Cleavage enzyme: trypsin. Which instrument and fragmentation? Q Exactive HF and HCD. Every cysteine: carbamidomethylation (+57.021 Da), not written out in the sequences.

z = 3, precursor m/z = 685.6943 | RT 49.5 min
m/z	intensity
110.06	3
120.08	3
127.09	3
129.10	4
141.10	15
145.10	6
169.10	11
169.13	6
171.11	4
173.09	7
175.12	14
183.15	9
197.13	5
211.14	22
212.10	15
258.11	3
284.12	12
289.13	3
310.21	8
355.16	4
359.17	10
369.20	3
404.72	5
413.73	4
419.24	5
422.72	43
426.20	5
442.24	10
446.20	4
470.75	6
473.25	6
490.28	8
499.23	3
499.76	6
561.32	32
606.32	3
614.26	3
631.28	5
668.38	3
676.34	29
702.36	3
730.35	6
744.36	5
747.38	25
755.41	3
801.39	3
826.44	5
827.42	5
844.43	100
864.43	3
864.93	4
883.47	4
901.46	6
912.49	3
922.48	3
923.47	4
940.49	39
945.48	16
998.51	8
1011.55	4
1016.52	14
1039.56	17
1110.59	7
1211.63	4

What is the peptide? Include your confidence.
LPVPNFSAGGVATPADAALMR
ID confidence: high

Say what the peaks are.
- 120.08: Imm-F
- 141.10: internal-PA-CO
- 145.10: internal-AT-CO
- 169.10: internal-PA
- 169.13: internal-PV-CO
- 171.11: internal-VA
- 173.09: internal-AT
- 175.12: y1
- 183.15: a2
- 197.13: internal-PV
- 211.14: b2
- 212.10: internal-PN
- 258.11: internal-ADA
- 284.12: internal-PAD
- 289.13: y2-NH3
- 310.21: b3
- 355.16: internal-PADA
- 359.17: internal-PNF
- 419.24: y3
- 422.72: y8++
- 426.20: internal-PADAA
- 446.20: internal-PNFS
- 473.25: y9++
- 490.28: y4
- 499.76: y10-H2O++
- 561.32: y5
- 606.32: y13-H2O++
- 668.38: b6
- 676.34: y6
- 730.35: y7-NH3
- 747.38: y7
- 755.41: b7
- 826.44: b8
- 827.42: y8-NH3
- 844.43: y8
- 864.43: y18-H2O++
- 864.93: y18-H2O++ iso1
- 883.47: b9
- 912.49: a10
- 922.48: b10-H2O
- 923.47: b10-NH3
- 940.49: b10
- 945.48: y9
- 998.51: y10-H2O
- 1016.52: y10
- 1039.56: b11
- 1110.59: b12

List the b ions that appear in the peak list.
b2, b3, b6, b7, b8, b9, b10, b11 and b12.

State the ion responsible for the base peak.
m/z 844.43 corresponds to y8, i.e. the last 8 residues (PADAALMR), charge 1+.

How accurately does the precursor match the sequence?
The calculated m/z equals 685.6946; accordingly, the error equals -0.4 ppm.